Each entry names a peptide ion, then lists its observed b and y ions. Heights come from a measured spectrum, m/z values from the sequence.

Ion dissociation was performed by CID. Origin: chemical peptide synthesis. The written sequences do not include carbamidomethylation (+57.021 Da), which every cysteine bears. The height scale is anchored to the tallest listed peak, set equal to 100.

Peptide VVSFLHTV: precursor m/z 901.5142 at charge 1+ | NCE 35
356.193/22.00 y3
433.245/1.00 b4
469.277/6.00 y4
546.329/7.00 b5
616.345/8.00 y5
683.388/85.01 b6
703.377/18.01 y6
784.435/100.00 b7
802.446/7.00 y7

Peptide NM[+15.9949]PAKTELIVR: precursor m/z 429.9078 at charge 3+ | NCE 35
175.119/12.00 y1
194.139/4.00 y3^2
250.681/11.00 y4^2
262.086/2.00 b2
274.187/47.00 y2
279.639/7.00 b5^2
315.203/4.00 y5^2
330.163/10.00 b6^2
359.138/3.00 b3
365.727/9.00 y6^2
387.271/100.00 y3
394.684/28.00 b7^2
451.226/35.01 b8^2
465.293/2.00 y8^2
500.355/83.98 y4
507.768/12.00 b9^2
513.819/8.00 y9^2
557.302/6.00 b10^2
558.270/13.00 b5
587.337/33.01 y10^2
629.398/15.00 y5
659.318/6.00 b6
730.446/5.00 y6
788.361/5.00 b7
901.445/2.00 b8

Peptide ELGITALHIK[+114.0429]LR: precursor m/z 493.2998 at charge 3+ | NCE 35
390.746/2.00 y5^2
413.239/8.00 b4
447.288/9.00 y6^2
482.806/7.00 y7^2
533.330/100.00 y8^2
589.872/2.00 y9^2
618.383/10.00 y10^2

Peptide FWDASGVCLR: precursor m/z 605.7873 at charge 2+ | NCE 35
175.119/4.00 y1
288.203/3.00 y2
302.665/2.00 y5^2
334.155/35.01 b2
448.234/26.00 y3
449.182/33.01 b3
520.219/16.00 b4
532.253/7.00 y9^2
547.302/10.00 y4
664.273/3.00 b6
691.356/43.99 y6
762.393/28.00 y7
763.341/21.00 b7
877.420/100.00 y8
923.372/2.00 b8
1036.456/3.00 b9
1063.499/2.00 y9

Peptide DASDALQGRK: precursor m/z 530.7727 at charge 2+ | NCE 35
187.071/9.00 b2
274.103/6.00 b3
301.193/2.00 y5^2
303.214/2.00 y2
336.711/21.00 y6^2
360.235/21.00 y3
389.130/9.00 b4
394.225/9.00 y7^2
437.741/46.00 y8^2
457.720/5.00 b9^2
460.167/10.00 b5
473.259/100.00 y9^2
488.294/30.00 y4
573.251/5.00 b6
601.378/25.00 y5
672.415/38.99 y6
701.310/1.00 b7
758.332/1.00 b8
787.442/9.00 y7
874.474/9.00 y8
914.433/8.00 b9

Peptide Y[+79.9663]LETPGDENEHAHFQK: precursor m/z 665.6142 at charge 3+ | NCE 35
357.121/28.00 b2
486.164/4.00 b3
505.744/2.00 y8^2
559.299/2.00 y4
570.265/3.00 y9^2
587.211/18.99 b4
627.779/1.00 y10^2
656.289/8.00 y11^2
704.816/100.00 y12^2
755.339/73.00 y13^2
819.861/35.01 y14^2
876.403/2.00 y15^2
924.865/1.00 b15^2